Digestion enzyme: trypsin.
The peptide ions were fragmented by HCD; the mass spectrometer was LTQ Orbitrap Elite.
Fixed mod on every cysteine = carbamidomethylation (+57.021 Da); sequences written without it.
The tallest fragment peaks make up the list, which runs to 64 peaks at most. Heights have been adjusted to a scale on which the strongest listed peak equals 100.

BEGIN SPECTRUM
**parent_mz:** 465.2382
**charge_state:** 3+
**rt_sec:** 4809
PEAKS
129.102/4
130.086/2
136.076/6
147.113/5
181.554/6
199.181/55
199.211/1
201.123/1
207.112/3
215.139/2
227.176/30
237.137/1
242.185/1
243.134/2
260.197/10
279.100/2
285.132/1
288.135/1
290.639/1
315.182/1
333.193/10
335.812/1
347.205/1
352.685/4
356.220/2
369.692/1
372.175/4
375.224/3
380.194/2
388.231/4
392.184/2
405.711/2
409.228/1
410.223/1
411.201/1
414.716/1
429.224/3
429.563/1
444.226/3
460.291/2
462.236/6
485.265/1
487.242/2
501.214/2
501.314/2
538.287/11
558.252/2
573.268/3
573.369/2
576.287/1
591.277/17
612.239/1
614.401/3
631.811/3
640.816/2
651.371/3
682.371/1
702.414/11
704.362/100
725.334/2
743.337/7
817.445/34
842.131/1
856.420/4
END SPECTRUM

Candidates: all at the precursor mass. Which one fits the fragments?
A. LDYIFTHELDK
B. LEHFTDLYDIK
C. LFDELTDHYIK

It is B, LEHFTDLYDIK.

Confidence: almost certain, 99%
Explained peaks:
147.113  y(1)
260.197  y(2)
375.224  y(3)
538.287  y(4)
651.371  y(5)
576.287  y(9)^2
640.816  y(10)^2
243.134  b(2)
380.194  b(3)
743.337  b(6)
372.175  b(6)^2
856.420  b(7)
129.102  y(1)-18
130.086  y(1)-17
242.185  y(2)-18
631.811  y(10)-18^2
215.139  a(2)
136.076  Imm-Y